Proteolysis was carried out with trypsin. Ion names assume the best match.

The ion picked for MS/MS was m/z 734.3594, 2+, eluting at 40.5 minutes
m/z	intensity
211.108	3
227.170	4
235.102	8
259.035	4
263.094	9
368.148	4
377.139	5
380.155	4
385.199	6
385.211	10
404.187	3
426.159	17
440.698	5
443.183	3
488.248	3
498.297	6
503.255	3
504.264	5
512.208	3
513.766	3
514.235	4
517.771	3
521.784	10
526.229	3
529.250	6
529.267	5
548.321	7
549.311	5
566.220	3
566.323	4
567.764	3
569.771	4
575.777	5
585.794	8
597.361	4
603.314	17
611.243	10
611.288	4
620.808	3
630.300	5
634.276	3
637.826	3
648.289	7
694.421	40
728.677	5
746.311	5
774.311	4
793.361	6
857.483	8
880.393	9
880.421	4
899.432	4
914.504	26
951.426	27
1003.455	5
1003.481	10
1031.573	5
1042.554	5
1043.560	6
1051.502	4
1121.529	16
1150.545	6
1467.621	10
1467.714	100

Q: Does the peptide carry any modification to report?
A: No modifications to list.

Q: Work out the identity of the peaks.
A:
precursor 1467.714
y6 694.421
y8 914.504
b3 426.159
y10++ 603.314
y3 385.211
b5 611.243
y9++ 521.784
a2 235.102
y7 857.483
y4 498.297
a6 746.311
y9 1042.554
y5 597.361
b6 774.311
int YQGY 512.208

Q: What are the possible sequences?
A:
1. DFYQGYPVLTHK [high, 99%]
Likely also present: FAQVKEENGFVASYTHMGGK [z=3] - y5 529.250, y6 630.300, y7 793.361, y8 880.393, y9 951.426, b9 1003.481, b10 1150.545